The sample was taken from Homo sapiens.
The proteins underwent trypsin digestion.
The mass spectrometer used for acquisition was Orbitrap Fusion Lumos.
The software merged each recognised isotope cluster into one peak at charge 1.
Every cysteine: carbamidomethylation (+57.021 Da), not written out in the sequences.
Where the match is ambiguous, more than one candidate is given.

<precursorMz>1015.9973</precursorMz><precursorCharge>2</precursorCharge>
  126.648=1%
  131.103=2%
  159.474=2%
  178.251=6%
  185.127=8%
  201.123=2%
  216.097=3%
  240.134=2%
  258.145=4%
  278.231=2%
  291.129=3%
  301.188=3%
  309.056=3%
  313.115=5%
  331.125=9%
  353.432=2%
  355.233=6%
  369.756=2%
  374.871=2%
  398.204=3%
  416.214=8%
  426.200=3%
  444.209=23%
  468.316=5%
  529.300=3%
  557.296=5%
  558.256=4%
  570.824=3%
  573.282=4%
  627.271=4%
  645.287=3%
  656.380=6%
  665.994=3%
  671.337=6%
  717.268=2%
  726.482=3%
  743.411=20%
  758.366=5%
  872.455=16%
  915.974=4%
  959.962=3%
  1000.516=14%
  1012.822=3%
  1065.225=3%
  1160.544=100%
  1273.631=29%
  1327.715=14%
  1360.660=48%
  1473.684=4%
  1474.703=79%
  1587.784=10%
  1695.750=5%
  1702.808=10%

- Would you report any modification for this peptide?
  Yes, it carries a heavy SILAC label on R19.

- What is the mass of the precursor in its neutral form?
  The value is 2029.980 Da, the product of (m/z − 1.00728) and 2.

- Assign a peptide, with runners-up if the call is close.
    ISGADINSICQESGMLAVR(+10): 99%

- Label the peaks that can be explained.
  185.127 y1+; 201.123 b2+; 216.097 internal SGA; 240.134 b3-H2O+; 258.145 b3+; 331.125 internal SGAD; 355.233 y3+; 416.214 a5+; 426.200 b5-H2O+; 444.209 b5+; 468.316 y4+; 529.300 a6+; 557.296 b6+; 656.380 y6+; 671.337 b7+; 743.411 y7+; 758.366 b8+; 872.455 y8+; 1000.516 y9+; 1160.544 y10+; 1273.631 y11+; 1360.660 y12+; 1474.703 y13+; 1587.784 y14+; 1702.808 y15+

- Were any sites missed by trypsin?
  Missed cleavages: none.

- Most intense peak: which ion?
  The ion at m/z 1160.544 is y10+, corresponding to the last 10 residues (CQESGMLAVR), charge 1+.

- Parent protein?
  26S proteasome regulatory subunit 6B (PSMC4, P43686), residues 370 to 388.

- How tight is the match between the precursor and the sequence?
  Referenced to the computed m/z of 1015.9973, the error is 0.0 ppm.